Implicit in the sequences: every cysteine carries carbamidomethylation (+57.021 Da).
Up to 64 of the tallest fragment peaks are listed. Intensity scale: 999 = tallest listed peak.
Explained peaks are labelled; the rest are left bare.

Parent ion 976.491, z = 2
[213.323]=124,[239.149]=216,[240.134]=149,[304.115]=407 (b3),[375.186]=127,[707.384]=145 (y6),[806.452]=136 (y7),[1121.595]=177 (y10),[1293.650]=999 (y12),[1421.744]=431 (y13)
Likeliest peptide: TSDVQKGDDSIVQYVAAR, 90%
PTMs: none; Calculated mass: 1950.9647 Da; Matched intensity: 79%; Cleavages seen: 6 of 17; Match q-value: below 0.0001; Measured neutral mass: 1950.967 Da

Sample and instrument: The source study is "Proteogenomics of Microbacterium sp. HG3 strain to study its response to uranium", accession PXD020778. The specimen is from Microbacterium sp. Sample details: strain: HG3. Digestion: trypsin. Measured on Q Exactive HF.